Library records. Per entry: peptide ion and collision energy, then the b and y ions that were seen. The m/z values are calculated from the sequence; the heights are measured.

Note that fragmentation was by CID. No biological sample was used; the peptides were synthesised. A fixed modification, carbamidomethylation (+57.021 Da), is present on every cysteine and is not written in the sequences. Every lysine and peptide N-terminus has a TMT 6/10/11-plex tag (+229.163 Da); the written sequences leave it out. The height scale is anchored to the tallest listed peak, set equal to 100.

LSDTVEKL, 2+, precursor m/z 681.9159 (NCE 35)
1. 343.254   17% [b1]
2. 359.239   1% [y4++]
3. 430.286   9% [b2]
4. 489.360   33% [y2]
5. 545.313   100% [b3]
6. 616.369   44% [b7++]
7. 618.402   19% [y3]
8. 646.361   11% [b4]
9. 717.471   14% [y4]
10. 745.429   12% [b5]
11. 818.518   96% [y5]
12. 874.472   29% [b6]
13. 933.545   12% [y6]
14. 1020.577   42% [y7]

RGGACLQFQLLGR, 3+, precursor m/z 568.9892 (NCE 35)
1. 175.119   6% [y1]
2. 193.639   1% [b1++]
3. 229.658   4% [y4++]
4. 232.140   10% [y2]
5. 250.661   1% [b3++]
6. 286.179   5% [b4++]
7. 345.224   16% [y3]
8. 366.195   28% [b5++]
9. 367.221   3% [y6++]
10. 386.271   2% [b1]
11. 422.737   22% [b6++]
12. 431.251   11% [y7++]
13. 458.309   37% [y4]
14. 486.766   86% [b7++]
15. 487.793   42% [y8++]
16. 500.314   4% [b3]
17. 560.300   21% [b8++]
18. 586.367   36% [y5]
19. 624.329   100% [b9++]
20. 660.348   1% [y12++]
21. 680.872   67% [b10++]
22. 731.382   5% [b5]
23. 733.436   83% [y6]
24. 737.414   27% [b11++]
25. 765.924   28% [b12++]
26. 844.466   26% [b6]
27. 861.494   27% [y7]
28. 972.525   11% [b7]
29. 974.578   7% [y8]
30. 1119.593   3% [b8]
31. 1247.652   1% [b9]

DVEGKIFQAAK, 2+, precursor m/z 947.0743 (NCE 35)
1. 345.197   11% [b1]
2. 376.276   68% [y1]
3. 444.266   4% [b2]
4. 447.313   10% [y2]
5. 518.350   7% [y3]
6. 550.839   2% [b6++]
7. 573.308   34% [b3]
8. 624.374   2% [b7++]
9. 630.330   3% [b4]
10. 632.413   2% [y7++]
11. 646.409   7% [y4]
12. 660.924   34% [y8++]
13. 688.403   9% [b8++]
14. 723.922   6% [b9++]
15. 725.445   7% [y9++]
16. 759.440   14% [b10++]
17. 774.979   100% [y10++]
18. 793.477   21% [y5]
19. 906.561   23% [y6]
20. 987.588   11% [b5]
21. 1100.672   9% [b6]
22. 1247.740   10% [b7]
23. 1263.819   2% [y7]
24. 1320.840   12% [y8]
25. 1375.799   10% [b8]
26. 1446.836   10% [b9]
27. 1449.883   5% [y9]
28. 1517.873   10% [b10]
29. 1548.951   4% [y10]

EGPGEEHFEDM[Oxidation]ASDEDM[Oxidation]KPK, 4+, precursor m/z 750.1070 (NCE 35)
1. 473.328   31% [y2]
2. 483.230   100% [b7++]
3. 489.315   62% [y4++]
4. 546.828   8% [y5++]
5. 556.764   31% [b8++]
6. 570.308   8% [b4]
7. 611.349   31% [y6++]
8. 621.285   54% [b9++]
9. 668.863   15% [y7++]
10. 678.799   62% [b10++]
11. 699.351   54% [b5]
12. 724.011   31% [y14+++]
13. 767.026   23% [y15+++]
14. 787.835   23% [b12++]
15. 821.415   54% [y10++]
16. 828.394   62% [b6]
17. 842.366   15% [b18+++]
18. 878.929   46% [y11++]
19. 880.405   23% [y19+++]
20. 888.865   15% [b14++]
21. 943.450   54% [y12++]
22. 953.386   15% [b15++]
23. 965.453   23% [b7]
24. 1010.899   23% [b16++]
25. 1016.984   54% [y13++]

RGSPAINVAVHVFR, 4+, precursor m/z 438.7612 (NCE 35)
1. 175.119   8% [y1]
2. 265.666   2% [b3++]
3. 276.501   1% [y7+++]
4. 279.661   35% [y4++]
5. 314.192   1% [b4++]
6. 322.187   14% [y2]
7. 329.195   11% [y5++]
8. 349.711   7% [b5++]
9. 364.714   10% [y6++]
10. 375.889   3% [y10+++]
11. 386.271   3% [b1]
12. 406.253   12% [b6++]
13. 408.240   3% [y11+++]
14. 414.248   4% [y7++]
15. 421.256   33% [y3]
16. 444.596   7% [b11+++]
17. 456.258   2% [y13+++]
18. 463.274   51% [b7++]
19. 471.269   3% [y8++]
20. 477.619   6% [b12+++]
21. 512.809   74% [b8++]
22. 526.642   6% [b13+++]
23. 527.811   2% [y9++]
24. 530.325   2% [b3]
25. 548.327   100% [b9++]
26. 558.315   41% [y4]
27. 563.330   1% [y10++]
28. 597.861   21% [b10++]
29. 611.856   3% [y11++]
30. 627.378   1% [b4]
31. 657.383   19% [y5]
32. 666.391   2% [b11++]
33. 728.420   6% [y6]
34. 811.499   1% [b6]
35. 925.542   1% [b7]